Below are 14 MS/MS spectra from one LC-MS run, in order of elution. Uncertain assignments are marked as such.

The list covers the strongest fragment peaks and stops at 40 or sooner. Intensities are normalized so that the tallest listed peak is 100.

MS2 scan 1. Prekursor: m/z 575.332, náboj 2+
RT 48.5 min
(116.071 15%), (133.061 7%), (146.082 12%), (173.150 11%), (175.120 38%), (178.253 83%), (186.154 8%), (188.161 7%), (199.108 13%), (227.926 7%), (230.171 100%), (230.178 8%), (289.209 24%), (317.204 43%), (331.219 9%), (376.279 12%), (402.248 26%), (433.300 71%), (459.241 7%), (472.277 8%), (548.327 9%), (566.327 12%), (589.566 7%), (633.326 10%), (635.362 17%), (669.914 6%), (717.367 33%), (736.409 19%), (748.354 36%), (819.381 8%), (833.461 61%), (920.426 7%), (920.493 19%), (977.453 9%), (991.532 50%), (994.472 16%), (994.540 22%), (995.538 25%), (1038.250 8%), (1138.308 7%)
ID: (+229.16)-SPTSDGK(+229.16)
Confidence in the match: 0.99
Not ruled out: none
Theoretical neutral mass: 1148.6443 Da
Explained intensity: 45%
Cleavages seen: 6 of 6
From protein: Glutamine synthetase catalytic region (Dhaf_1327, B8G265)
Species: Desulfitobacterium hafniense
What each peak is:
m/z 376.279: y1
m/z 433.300: y2
m/z 548.327: y3
m/z 635.362: y4
m/z 736.409: y5
m/z 833.461: y6
m/z 317.204: b1
m/z 717.367: b5
m/z 289.209: a1
m/z 566.327: prec-H2O^2
m/z 230.171: cleaved tag

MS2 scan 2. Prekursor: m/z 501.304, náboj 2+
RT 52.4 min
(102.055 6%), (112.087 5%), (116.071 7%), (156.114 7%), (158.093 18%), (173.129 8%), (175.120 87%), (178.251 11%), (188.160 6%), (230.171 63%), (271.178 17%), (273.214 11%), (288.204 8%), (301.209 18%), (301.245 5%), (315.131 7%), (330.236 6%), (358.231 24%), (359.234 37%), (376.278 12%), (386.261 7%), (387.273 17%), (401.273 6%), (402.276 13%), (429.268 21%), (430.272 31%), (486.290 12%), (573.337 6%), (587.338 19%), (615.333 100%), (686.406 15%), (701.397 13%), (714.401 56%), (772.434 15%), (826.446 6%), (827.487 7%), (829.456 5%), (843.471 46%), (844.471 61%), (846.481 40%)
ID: (+229.16)-AQGEVIR
Confidence in the match: 0.99
Not ruled out: none
Theoretical neutral mass: 1000.5868 Da
Explained intensity: 60%
Cleavages seen: 6 of 6
From protein: Bifunctional protein GlmU (glmU, B8FY55)
Species: Desulfitobacterium hafniense
What each peak is:
m/z 175.120: y1
m/z 288.204: y2
m/z 387.273: y3
m/z 573.337: y5
m/z 701.397: y6
m/z 301.209: b1
m/z 429.268: b2
m/z 486.290: b3
m/z 615.333: b4
m/z 714.401: b5
m/z 827.487: b6
m/z 158.093: y1-NH3
m/z 271.178: y2-NH3
m/z 273.214: a1
m/z 401.273: a2
m/z 587.338: a4
m/z 686.406: a5
m/z 315.131: int(QGE)
m/z 102.055: immonium E
m/z 112.087: immonium R-NH3
m/z 230.171: cleaved tag

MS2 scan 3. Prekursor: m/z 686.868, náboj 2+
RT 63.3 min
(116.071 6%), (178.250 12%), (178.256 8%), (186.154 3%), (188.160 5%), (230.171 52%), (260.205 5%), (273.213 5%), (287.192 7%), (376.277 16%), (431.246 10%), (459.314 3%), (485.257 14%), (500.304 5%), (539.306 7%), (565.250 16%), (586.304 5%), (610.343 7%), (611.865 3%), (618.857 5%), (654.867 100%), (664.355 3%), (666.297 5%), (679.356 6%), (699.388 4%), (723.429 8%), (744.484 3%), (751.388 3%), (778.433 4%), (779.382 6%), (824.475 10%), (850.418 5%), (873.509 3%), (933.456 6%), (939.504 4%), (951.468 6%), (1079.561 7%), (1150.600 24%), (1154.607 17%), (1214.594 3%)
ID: (+229.16)-GM(+15.99)DTLAM(+31.99)K(+229.16)
Confidence in the match: 0.40
Not ruled out: another sequence or form [0.60]
What each peak is:
m/z 376.277: y1
m/z 539.306: y2
m/z 610.343: y3
m/z 723.429: y4
m/z 824.475: y5
m/z 939.504: y6
m/z 287.192: b1
m/z 485.257: b3-CH4SO
m/z 586.304: b4-CH4SO
m/z 699.388: b5-CH4SO
m/z 933.456: b7-CH4SO
m/z 654.867: prec-CH4SO^2
m/z 230.171: cleaved tag

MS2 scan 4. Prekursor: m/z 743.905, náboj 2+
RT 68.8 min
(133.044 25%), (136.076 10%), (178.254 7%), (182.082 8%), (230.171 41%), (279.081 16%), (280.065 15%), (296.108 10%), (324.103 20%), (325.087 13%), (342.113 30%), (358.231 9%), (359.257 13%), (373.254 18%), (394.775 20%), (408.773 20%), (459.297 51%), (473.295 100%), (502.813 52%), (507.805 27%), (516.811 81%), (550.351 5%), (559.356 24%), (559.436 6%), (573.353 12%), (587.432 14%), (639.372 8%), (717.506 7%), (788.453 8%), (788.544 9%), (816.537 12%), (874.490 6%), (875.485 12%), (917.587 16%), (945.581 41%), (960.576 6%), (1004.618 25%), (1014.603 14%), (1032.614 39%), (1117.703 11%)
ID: (+229.16)-K(+229.16)GTAESIC(+57.02)Y
Confidence in the match: 0.99
Not ruled out: none
Theoretical neutral mass: 1485.7903 Da
Explained intensity: 65%
Cleavages seen: 6 of 8
From protein: Small ribosomal subunit protein uS7 (rpsG, B8G1W2)
Species: Desulfitobacterium hafniense
What each peak is:
m/z 182.082: y1
m/z 342.113: y2
m/z 587.432: b1
m/z 816.537: b4
m/z 408.773: b4^2
m/z 945.581: b5
m/z 473.295: b5^2
m/z 1032.614: b6
m/z 516.811: b6^2
m/z 573.353: b7^2
m/z 324.103: y2-H2O
m/z 1014.603: b6-H2O
m/z 507.805: b6-H2O^2
m/z 559.436: a1
m/z 717.506: a3
m/z 788.544: a4
m/z 917.587: a5
m/z 1004.618: a6
m/z 133.044: immonium C(cam)
m/z 136.076: immonium Y
m/z 230.171: cleaved tag

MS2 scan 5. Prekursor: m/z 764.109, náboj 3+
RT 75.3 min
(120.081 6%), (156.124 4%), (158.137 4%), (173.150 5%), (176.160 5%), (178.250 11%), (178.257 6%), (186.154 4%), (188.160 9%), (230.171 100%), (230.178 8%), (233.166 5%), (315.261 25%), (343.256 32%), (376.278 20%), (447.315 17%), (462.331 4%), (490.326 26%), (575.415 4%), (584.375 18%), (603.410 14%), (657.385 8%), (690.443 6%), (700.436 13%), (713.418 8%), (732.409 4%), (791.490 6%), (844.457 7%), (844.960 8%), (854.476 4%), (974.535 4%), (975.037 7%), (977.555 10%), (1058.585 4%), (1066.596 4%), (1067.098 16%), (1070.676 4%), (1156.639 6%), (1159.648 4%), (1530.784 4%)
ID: (+229.16)-IFISTADNEK(+229.16)EHAK(+229.16)
Confidence in the match: 0.99
Not ruled out: none
Theoretical neutral mass: 2289.2937 Da
Explained intensity: 74%
Cleavages seen: 11 of 13
From protein: Rubrerythrin (Dhaf_0382, B8G1S6)
Species: Desulfitobacterium hafniense
What each peak is:
m/z 376.278: y1
m/z 447.315: y2
m/z 584.375: y3
m/z 713.418: y4
m/z 1070.676: y5
m/z 657.385: y7^2
m/z 844.457: y11^2
m/z 974.535: y13^2
m/z 343.256: b1
m/z 490.326: b2
m/z 603.410: b3
m/z 690.443: b4
m/z 791.490: b5
m/z 977.555: b7
m/z 315.261: a1
m/z 462.331: a2
m/z 575.415: a3
m/z 120.081: immonium F
m/z 230.171: cleaved tag
m/z 844.960: y11^2 iso1
m/z 975.037: y13^2 iso1

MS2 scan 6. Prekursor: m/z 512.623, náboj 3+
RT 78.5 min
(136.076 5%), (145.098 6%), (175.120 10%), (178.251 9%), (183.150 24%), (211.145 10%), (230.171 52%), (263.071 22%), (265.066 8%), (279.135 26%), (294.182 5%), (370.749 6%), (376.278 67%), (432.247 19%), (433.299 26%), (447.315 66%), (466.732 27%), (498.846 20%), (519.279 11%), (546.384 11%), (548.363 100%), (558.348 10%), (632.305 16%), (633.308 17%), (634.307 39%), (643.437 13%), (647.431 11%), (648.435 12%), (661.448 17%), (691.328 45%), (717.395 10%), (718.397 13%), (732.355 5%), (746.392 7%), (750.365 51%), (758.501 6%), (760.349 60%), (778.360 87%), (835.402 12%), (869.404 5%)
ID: (+229.16)-W(+15.99)SDGSPLTAK(+229.16)
Confidence in the match: 0.90
Not ruled out: none
Theoretical neutral mass: 1534.8397 Da
Explained intensity: 69%
Cleavages seen: 9 of 9
From protein: Extracellular solute-binding protein family 5 (Dhaf_3016, B8FZX8)
Species: Desulfitobacterium hafniense
What each peak is:
m/z 376.278: y1
m/z 447.315: y2
m/z 548.363: y3
m/z 661.448: y4
m/z 758.501: y5
m/z 432.247: b1
m/z 519.279: b2
m/z 634.307: b3
m/z 691.328: b4
m/z 778.360: b5
m/z 643.437: y4-H2O
m/z 370.749: y5-H2O^2
m/z 760.349: b5-H2O
m/z 750.365: a5
m/z 183.150: int(PL-CO)
m/z 211.145: int(PL)
m/z 230.171: cleaved tag

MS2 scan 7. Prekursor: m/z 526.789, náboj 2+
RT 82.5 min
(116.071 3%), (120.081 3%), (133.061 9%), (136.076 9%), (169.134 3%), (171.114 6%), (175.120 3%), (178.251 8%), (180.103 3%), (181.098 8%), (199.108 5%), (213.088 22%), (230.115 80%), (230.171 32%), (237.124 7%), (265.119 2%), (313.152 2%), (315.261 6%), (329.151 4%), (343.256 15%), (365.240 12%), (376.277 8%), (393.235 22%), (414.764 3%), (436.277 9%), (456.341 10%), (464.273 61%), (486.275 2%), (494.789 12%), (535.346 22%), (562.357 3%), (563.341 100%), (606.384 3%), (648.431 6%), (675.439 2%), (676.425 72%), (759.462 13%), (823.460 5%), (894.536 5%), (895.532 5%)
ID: (+229.16)-YAVLM(+15.99)PN
Confidence in the match: 0.99
Not ruled out: none
Theoretical neutral mass: 1051.5575 Da
Explained intensity: 82%
Cleavages seen: 6 of 6
From protein: Ribonuclease, Rne/Rng family (Dhaf_4339, B8FUS4)
Species: Desulfitobacterium hafniense
What each peak is:
m/z 133.061: y1
m/z 230.115: y2
m/z 393.235: b1
m/z 464.273: b2
m/z 563.341: b3
m/z 676.425: b4
m/z 823.460: b5
m/z 213.088: y2-NH3
m/z 313.152: y3-CH4SO
m/z 759.462: b5-CH4SO
m/z 365.240: a1
m/z 436.277: a2
m/z 535.346: a3
m/z 648.431: a4
m/z 494.789: prec-CH4SO^2
m/z 171.114: int(AV)
m/z 136.076: immonium Y
m/z 230.171: cleaved tag

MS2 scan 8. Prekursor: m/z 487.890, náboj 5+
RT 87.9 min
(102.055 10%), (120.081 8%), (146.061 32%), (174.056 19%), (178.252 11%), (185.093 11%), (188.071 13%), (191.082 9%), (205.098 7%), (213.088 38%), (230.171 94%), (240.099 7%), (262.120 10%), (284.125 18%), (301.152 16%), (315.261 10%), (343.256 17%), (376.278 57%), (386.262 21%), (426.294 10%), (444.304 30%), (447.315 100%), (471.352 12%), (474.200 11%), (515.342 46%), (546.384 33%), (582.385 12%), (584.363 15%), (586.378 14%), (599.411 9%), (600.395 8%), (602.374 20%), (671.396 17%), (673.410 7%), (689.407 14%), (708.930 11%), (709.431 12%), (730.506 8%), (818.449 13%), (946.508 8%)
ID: (+229.16)-ITASSEQLK(+229.16)PDAW(+3.99)VAK(+229.16)
Confidence in the match: 0.85
Not ruled out: another sequence or form [0.15]
Theoretical neutral mass: 2434.4040 Da
Explained intensity: 76%
Cleavages seen: 11 of 15
From protein: Rhodanese domain protein (Dhaf_1513, B8FP40)
Species: Desulfitobacterium hafniense
What each peak is:
m/z 376.278: y1
m/z 447.315: y2
m/z 546.384: y3
m/z 343.256: b1
m/z 444.304: b2
m/z 515.342: b3
m/z 602.374: b4
m/z 689.407: b5
m/z 818.449: b6
m/z 946.508: b7
m/z 708.930: b9^2
m/z 426.294: b2-H2O
m/z 584.363: b4-H2O
m/z 671.396: b5-H2O
m/z 315.261: a1
m/z 185.093: int(PD-CO)
m/z 213.088: int(PD)
m/z 262.120: int(AW(+3.99))
m/z 284.125: int(PDA)
m/z 471.352: int(LK(+229.16))
m/z 474.200: int(PDAW(+3.99))
m/z 599.411: int(QLK(+229.16))
m/z 102.055: immonium E
m/z 230.171: cleaved tag
m/z 709.431: b9^2 iso1

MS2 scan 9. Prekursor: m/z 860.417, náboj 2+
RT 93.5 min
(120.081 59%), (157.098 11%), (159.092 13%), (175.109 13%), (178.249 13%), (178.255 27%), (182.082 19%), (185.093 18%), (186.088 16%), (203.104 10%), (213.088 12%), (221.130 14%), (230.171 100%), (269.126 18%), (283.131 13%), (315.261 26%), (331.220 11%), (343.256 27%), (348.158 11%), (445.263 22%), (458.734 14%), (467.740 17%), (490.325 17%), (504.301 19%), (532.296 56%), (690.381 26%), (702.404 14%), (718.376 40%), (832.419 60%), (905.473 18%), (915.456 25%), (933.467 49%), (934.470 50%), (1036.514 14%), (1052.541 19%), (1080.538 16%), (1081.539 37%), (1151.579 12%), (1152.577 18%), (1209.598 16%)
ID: (+229.16)-TNSWNTFAGQTTY
Confidence in the match: 0.99
Not ruled out: none
Theoretical neutral mass: 1718.8103 Da
Explained intensity: 69%
Cleavages seen: 10 of 12
From protein: Basic membrane lipoprotein (Dhaf_2259, B8FSS9)
Species: Desulfitobacterium hafniense
What each peak is:
m/z 182.082: y1
m/z 283.131: y2
m/z 331.220: b1
m/z 445.263: b2
m/z 532.296: b3
m/z 718.376: b4
m/z 832.419: b5
m/z 933.467: b6
m/z 1080.538: b7
m/z 1151.579: b8
m/z 915.456: b6-H2O
m/z 504.301: a3
m/z 690.381: a4
m/z 905.473: a6
m/z 1052.541: a7
m/z 175.109: int(TT-CO)
m/z 185.093: int(TT-H2O)
m/z 186.088: int(GQ)
m/z 203.104: int(TT)
m/z 120.081: immonium F
m/z 159.092: immonium W
m/z 230.171: cleaved tag
m/z 934.470: b6 iso1

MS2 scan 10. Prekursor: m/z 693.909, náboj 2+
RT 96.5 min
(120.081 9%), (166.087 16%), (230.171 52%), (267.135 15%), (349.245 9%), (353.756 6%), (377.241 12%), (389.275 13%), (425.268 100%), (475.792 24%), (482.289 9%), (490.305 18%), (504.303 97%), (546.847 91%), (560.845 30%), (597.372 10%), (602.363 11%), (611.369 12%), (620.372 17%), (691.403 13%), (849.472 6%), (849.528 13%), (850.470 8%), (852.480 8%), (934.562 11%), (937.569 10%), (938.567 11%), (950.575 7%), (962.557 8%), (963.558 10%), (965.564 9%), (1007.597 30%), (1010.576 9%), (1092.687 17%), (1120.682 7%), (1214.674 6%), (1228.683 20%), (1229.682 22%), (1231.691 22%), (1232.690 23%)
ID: (+229.16)-FK(+229.16)DTGITF
Confidence in the match: 0.99
Not ruled out: none
Theoretical neutral mass: 1385.7960 Da
Explained intensity: 45%
Cleavages seen: 6 of 7
From protein: UspA domain protein (Dhaf_4616, B8FXL6)
Species: Desulfitobacterium hafniense
What each peak is:
m/z 166.087: y1
m/z 267.135: y2
m/z 1010.576: y7
m/z 377.241: b1
m/z 849.528: b3
m/z 950.575: b4
m/z 475.792: b4^2
m/z 1007.597: b5
m/z 504.303: b5^2
m/z 1120.682: b6
m/z 560.845: b6^2
m/z 611.369: b7^2
m/z 602.363: b7-H2O^2
m/z 349.245: a1
m/z 1092.687: a6
m/z 120.081: immonium F
m/z 230.171: cleaved tag

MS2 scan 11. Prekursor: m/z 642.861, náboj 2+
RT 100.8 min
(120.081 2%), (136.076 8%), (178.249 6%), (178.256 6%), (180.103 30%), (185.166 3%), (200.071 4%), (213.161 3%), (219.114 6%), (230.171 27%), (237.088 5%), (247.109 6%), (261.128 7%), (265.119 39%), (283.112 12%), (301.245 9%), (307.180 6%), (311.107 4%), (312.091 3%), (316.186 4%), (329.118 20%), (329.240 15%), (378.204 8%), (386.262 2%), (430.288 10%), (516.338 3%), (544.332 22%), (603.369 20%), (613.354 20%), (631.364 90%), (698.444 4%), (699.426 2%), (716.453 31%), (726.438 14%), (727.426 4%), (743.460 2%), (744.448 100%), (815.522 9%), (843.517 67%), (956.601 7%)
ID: (+229.16)-VTNSLVIM(+15.99)Y
Confidence in the match: 0.99
Not ruled out: none
Theoretical neutral mass: 1283.6998 Da
Explained intensity: 84%
Cleavages seen: 7 of 8
From protein: Methyl-accepting chemotaxis sensory transducer (Dhaf_4543, B8FWP6)
Species: Desulfitobacterium hafniense
What each peak is:
m/z 329.118: y2
m/z 329.240: b1
m/z 430.288: b2
m/z 544.332: b3
m/z 631.364: b4
m/z 744.448: b5
m/z 843.517: b6
m/z 956.601: b7
m/z 265.119: y2-CH4SO
m/z 311.107: y2-H2O
m/z 378.204: y3-CH4SO
m/z 613.354: b4-H2O
m/z 726.438: b5-H2O
m/z 727.426: b5-NH3
m/z 301.245: a1
m/z 516.338: a3
m/z 603.369: a4
m/z 716.453: a5
m/z 815.522: a6
m/z 185.166: int(LV-CO)
m/z 213.161: int(LV)
m/z 261.128: int(IM(+15.99))
m/z 136.076: immonium Y
m/z 230.171: cleaved tag

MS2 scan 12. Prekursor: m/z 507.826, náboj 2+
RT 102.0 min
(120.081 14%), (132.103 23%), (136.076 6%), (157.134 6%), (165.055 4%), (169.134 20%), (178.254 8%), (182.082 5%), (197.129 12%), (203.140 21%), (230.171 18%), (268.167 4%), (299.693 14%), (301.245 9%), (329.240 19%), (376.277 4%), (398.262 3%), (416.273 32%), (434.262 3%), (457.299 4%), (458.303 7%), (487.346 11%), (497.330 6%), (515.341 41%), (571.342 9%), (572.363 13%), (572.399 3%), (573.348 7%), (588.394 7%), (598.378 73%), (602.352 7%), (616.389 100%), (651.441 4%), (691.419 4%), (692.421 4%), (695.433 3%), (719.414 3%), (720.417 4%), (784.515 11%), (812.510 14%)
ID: (+229.16)-VSVTPVAL
Confidence in the match: 0.99
Not ruled out: none
Theoretical neutral mass: 1013.6324 Da
Explained intensity: 76%
Cleavages seen: 6 of 7
From protein: UPF0210 protein Dhaf_1127 (Dhaf_1127, B8FZW3)
Species: Desulfitobacterium hafniense
What each peak is:
m/z 132.103: y1
m/z 203.140: y2
m/z 329.240: b1
m/z 416.273: b2
m/z 515.341: b3
m/z 616.389: b4
m/z 812.510: b6
m/z 398.262: b2-H2O
m/z 497.330: b3-H2O
m/z 598.378: b4-H2O
m/z 695.433: b5-H2O
m/z 301.245: a1
m/z 487.346: a3
m/z 588.394: a4
m/z 784.515: a6
m/z 169.134: int(PV-CO)
m/z 197.129: int(PV)
m/z 268.167: int(PVA)
m/z 230.171: cleaved tag

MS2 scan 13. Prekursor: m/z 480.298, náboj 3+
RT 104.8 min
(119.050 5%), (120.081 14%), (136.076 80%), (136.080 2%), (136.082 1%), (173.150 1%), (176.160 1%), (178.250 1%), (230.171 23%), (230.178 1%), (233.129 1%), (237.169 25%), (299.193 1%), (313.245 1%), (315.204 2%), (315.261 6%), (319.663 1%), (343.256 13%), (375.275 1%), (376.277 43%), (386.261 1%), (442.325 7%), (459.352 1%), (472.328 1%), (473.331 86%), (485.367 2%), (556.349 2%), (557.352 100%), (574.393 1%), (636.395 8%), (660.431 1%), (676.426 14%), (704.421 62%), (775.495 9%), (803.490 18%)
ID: (+229.16)-LVDFVYPK(+229.16)
Confidence in the match: 0.99
Not ruled out: none
Theoretical neutral mass: 1437.8637 Da
Explained intensity: 95%
Cleavages seen: 7 of 7
From protein: 4Fe-4S ferredoxin-type domain-containing protein (Dhaf_3083, B8G045)
Species: Desulfitobacterium hafniense
What each peak is:
m/z 376.277: y1
m/z 473.331: y2
m/z 237.169: y2^2
m/z 636.395: y3
m/z 343.256: b1
m/z 442.325: b2
m/z 557.352: b3
m/z 704.421: b4
m/z 803.490: b5
m/z 315.261: a1
m/z 676.426: a4
m/z 775.495: a5
m/z 120.081: immonium F
m/z 136.076: immonium Y
m/z 230.171: cleaved tag

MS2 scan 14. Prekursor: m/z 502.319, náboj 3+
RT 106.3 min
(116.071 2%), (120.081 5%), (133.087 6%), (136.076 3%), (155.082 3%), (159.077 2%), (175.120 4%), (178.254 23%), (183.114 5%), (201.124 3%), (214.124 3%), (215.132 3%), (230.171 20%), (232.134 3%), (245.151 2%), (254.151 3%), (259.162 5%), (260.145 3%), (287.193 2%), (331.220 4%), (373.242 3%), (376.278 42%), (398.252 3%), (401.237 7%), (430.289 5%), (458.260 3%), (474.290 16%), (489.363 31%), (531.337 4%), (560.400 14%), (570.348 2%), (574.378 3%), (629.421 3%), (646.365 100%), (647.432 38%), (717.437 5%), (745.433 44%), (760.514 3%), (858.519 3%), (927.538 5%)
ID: (+229.16)-TVTDVISALK(+229.16)
Confidence in the match: 0.99
Not ruled out: none
Theoretical neutral mass: 1503.9278 Da
Explained intensity: 75%
Cleavages seen: 9 of 9
From protein: NMT1/THI5 like domain protein (Dhaf_0878, B8FX55)
Species: Desulfitobacterium hafniense
What each peak is:
m/z 376.278: y1
m/z 489.363: y2
m/z 560.400: y3
m/z 647.432: y4
m/z 760.514: y5
m/z 331.220: b1
m/z 430.289: b2
m/z 531.337: b3
m/z 646.365: b4
m/z 745.433: b5
m/z 858.519: b6
m/z 629.421: y4-H2O
m/z 927.538: b7-H2O
m/z 717.437: a5
m/z 159.077: int(SA)
m/z 183.114: int(VT-H2O)
m/z 201.124: int(VT)
m/z 230.171: cleaved tag

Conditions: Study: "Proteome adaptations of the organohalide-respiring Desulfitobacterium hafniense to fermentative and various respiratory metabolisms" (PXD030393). The biological material was derived from Desulfitobacterium hafniense DCB-2. The sample: strain: DCB-2; material: cells; extract: OFF-Gel peptide fraction; fraction: 06. The sample was digested using trypsin. The measurements used Orbitrap Fusion Lumos as the mass spectrometer and HCD for fragmentation.